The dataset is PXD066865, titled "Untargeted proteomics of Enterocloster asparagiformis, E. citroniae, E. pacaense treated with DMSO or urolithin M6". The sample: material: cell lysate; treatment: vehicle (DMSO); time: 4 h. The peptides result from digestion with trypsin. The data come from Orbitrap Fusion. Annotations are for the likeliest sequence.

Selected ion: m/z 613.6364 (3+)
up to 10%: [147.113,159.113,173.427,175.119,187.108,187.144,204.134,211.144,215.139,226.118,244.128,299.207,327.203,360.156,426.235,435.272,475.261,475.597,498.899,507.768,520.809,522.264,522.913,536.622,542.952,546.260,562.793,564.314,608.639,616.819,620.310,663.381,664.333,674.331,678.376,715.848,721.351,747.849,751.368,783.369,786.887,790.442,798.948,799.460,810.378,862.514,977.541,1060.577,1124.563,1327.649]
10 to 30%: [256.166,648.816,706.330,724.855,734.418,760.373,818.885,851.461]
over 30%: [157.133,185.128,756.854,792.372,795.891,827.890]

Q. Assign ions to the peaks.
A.
175.119	y1
435.272	y3
564.314	y4
663.381	y5
734.418	y6
862.514	y7
977.541	y8
562.793	y9(2+)
620.310	y10(2+)
648.816	y11(2+)
706.330	y12(2+)
756.854	y13(2+)
792.372	y14(2+)
827.890	y15(2+)
185.128	b2
256.166	b3
327.203	b4
1060.577	y9-64
616.819	y11-64(2+)
674.331	y12-64(2+)
724.855	y13-64(2+)
747.849	y13-18(2+)
760.373	y14-64(2+)
783.369	y14-18(2+)
795.891	y15-64(2+)
818.885	y15-18(2+)
157.133	a2
299.207	a4
244.128	int. DK

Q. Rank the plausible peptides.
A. ALAATDGDM(+15.99)DKAVEFLR
Estimated confidence: secure
Alternative assignments: none

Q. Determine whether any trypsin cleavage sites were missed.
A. 1 found, after K11.

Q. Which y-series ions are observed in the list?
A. y1, y3, y4, y5, y6, y7, y8, y9, y10, y11, y12, y13, y14 and y15.

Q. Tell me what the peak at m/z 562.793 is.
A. m/z 562.793 represents y9(2+), namely the last 9 residues (MDKAVEFLR), charge 2+.